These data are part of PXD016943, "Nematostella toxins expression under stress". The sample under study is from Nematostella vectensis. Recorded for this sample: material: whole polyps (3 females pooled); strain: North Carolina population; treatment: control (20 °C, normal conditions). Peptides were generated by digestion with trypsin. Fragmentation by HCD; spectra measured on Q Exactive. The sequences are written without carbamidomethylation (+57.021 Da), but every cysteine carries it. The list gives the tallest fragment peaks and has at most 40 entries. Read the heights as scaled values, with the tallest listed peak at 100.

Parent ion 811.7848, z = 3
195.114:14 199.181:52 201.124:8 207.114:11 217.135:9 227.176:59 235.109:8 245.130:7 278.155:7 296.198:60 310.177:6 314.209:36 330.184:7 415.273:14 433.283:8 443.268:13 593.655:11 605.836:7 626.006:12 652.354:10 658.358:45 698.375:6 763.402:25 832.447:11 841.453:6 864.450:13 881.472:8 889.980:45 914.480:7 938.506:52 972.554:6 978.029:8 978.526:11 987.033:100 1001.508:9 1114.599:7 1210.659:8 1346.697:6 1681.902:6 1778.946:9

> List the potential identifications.
ILSFPPPPSNGLVLHTPENLYK [99%]

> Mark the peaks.
195.11 (PP internal), 199.18 (a(2)+), 201.12 (LS internal), 207.11 (SF-CO internal), 217.14 (FP-CO internal), 227.18 (b(2)+), 235.11 (SF internal), 245.13 (FP internal), 296.20 (b(3)-H2O+), 310.18 (y(2)+), 314.21 (b(3)+), 443.27 (b(4)-H2O+), 763.40 (y(6)+), 832.45 (y(15)-H2O++), 841.45 (y(15)++), 864.45 (y(7)+), 881.47 (y(16)-NH3++), 889.98 (y(16)++), 938.51 (y(17)++), 978.03 (y(18)-H2O++), 978.53 (y(18)-NH3++), 987.03 (y(18)++), 1001.51 (y(8)+), 1114.60 (y(9)+), 1681.90 (y(15)+), 1778.95 (y(16)+)

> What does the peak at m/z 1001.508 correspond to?
The peak at m/z 1001.508 is the ion y(8)+, which here means the last 8 residues (HTPENLYK), charge 1+.

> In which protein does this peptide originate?
Amidohydrolase 3 domain-containing protein (NEMVEDRAFT_v1g240952, A7RVE0), residues 320 to 341; it is shared, with other genes numbering 1.

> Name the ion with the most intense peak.
m/z 987.033 is assigned as y(18)++, that is, the last 18 residues (PPPPSNGLVLHTPENLYK), charge 2+.

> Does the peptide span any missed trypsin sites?
No.